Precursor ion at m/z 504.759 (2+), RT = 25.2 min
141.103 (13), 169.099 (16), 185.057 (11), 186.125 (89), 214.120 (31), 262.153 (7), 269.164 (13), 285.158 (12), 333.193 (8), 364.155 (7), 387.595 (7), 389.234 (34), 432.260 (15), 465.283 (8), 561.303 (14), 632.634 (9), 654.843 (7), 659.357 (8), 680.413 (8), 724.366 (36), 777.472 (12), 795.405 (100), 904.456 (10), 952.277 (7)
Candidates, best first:
  NVAYEVASR | 0.99
Mods: none | Matched intensity: 66% | Bond coverage: 6 of 8 | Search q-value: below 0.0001
Annotation:
ion	m/z
y7+	795.41
a2+	186.13
y6+	724.37
b2+	214.12
y4+	432.26
y5+	561.30
b3+	285.16
y3+	333.19
int. AYE	364.16
y2+	262.15

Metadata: The sample analysed here came from Trichoplusia ni. Sample conditions: strain: High Five cells; material: purified recombinant human UBR4/KCMF1/CALM1 complex with copurified insect proteins; extract: HisTrap affinity and size-exclusion purification. Proteolysis was carried out with trypsin. Measured on Orbitrap Exploris 480 (HCD).